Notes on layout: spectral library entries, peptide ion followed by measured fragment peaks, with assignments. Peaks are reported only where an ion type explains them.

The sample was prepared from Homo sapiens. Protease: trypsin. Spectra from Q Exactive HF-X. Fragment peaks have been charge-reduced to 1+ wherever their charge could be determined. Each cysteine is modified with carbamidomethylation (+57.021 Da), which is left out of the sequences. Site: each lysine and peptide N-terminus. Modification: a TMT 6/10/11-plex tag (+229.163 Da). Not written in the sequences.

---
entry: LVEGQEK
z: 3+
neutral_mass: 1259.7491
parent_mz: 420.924
mz_array: [101.0709, 102.0549, 158.0921, 186.0873, 201.1233, 229.1182, 230.1700, 244.1575, 315.2588, 343.2540, 359.2487, 376.2756, 414.3277, 442.3228, 487.3079, 505.3185, 543.3704, 571.3655, 610.3771, 615.3663, 616.3507, 628.3865, 633.3751, 673.3722, 690.3975, 728.4520, 756.4465]
intensity_array: [10, 34, 1, 13, 2, 1, 64, 8, 25, 100, 2, 96, 15, 92, 28, 66, 11, 49, 5, 8, 12, 20, 2, 8, 2, 4, 4]
assignment: ["immonium Q", "immonium E", "int(GQ-CO)", "int(GQ)", "int(VE-CO)", "int(VE)", "intact tag", "y2-H2O(2+)", "a1", "b1", "y1-NH3", "y1", "a2", "b2", "y2-H2O", "y2", "a3", "b3", "b4-H2O", "y3-H2O", "y3-NH3", "b4", "y3", "y4-NH3", "y4", "a5", "b5"]
Assignment confidence: confident, 99%

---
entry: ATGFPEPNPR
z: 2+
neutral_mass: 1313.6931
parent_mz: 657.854
mz_array: [112.0867, 120.0805, 158.0923, 175.1188, 230.1700, 255.1449, 272.1714, 273.2120, 301.2069, 369.1884, 402.2538, 438.1984, 459.2758, 466.2408, 483.2667, 578.3493, 606.3444, 648.8498, 692.3342, 709.3613, 804.4461, 832.4396, 856.4299, 913.4506, 1014.4989, 1043.5341, 1314.6979]
intensity_array: [3, 3, 6, 16, 58, 31, 16, 9, 15, 4, 7, 3, 12, 8, 46, 13, 31, 2, 1, 11, 5, 25, 2, 5, 11, 4, 100]
assignment: ["immonium R-NH3", "immonium F", "y1-NH3", "y1", "intact tag", "y2-NH3", "y2", "a1", "b1", "y3-NH3", "b2", "int(PEPN)", "b3", "y4-NH3", "y4", "a4", "b4", "prec-H2O(2+)", "y6-NH3", "y6", "a6", "b6", "y7", "y8", "y9", "b8", "prec"]
Assignment confidence: confident, 99%

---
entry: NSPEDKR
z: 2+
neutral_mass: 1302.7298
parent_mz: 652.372
mz_array: [175.1194, 230.1708, 316.2190, 344.2134, 403.2517, 431.2458, 515.3521, 532.3784, 643.3685, 657.3429, 772.3699, 873.5029, 960.5333, 1303.7412]
intensity_array: [5, 11, 2, 4, 1, 4, 3, 20, 2, 1, 15, 2, 1, 100]
assignment: ["y1", "intact tag", "a1", "b1", "a2", "b2", "y2-NH3", "y2", "prec-H2O(2+)", "b4", "b5", "y5", "y6", "prec"]
Assignment confidence: confident, 98%